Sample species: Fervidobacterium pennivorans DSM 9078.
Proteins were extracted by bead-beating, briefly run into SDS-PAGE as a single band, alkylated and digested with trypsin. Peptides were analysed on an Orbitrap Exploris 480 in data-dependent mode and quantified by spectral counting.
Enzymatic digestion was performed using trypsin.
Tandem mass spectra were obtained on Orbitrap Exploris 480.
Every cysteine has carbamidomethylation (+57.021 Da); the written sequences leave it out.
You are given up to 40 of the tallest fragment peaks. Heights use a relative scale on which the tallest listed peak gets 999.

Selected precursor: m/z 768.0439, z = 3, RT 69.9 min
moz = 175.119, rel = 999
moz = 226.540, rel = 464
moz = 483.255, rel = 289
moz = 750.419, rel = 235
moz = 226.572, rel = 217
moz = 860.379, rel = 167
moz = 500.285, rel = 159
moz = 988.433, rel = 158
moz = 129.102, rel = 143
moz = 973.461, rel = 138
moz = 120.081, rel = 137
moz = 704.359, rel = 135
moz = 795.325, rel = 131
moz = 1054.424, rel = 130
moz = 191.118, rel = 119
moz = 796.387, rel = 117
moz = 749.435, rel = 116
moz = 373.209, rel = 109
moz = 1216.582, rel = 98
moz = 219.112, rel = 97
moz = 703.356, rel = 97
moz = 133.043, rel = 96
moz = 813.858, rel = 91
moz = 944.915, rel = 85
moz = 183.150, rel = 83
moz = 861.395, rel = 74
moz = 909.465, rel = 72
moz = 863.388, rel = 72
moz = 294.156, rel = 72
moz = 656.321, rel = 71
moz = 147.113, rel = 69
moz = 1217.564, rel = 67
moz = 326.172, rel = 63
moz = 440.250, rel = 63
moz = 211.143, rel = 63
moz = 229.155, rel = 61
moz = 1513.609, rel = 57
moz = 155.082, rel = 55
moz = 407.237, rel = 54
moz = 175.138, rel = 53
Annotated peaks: 147.113: y1, 373.209: y3, 656.321: y6, 860.379: y8, 973.461: y9, 294.156: b3, 407.237: b4, 1216.582: b11, 796.387: y8-CH4SO, 909.465: y9-CH4SO, 129.102: a2, 120.081: immonium F
Rank 1: GVHIFFQSENGIIGM(ox)GPEPEK
Conf.: fairly confident
PTMs: oxidation on M15
Calculated monoisotopic mass: 2301.1100 Da
Mass error: -0.0 ppm
Backbone bonds with an ion: 8 of 20
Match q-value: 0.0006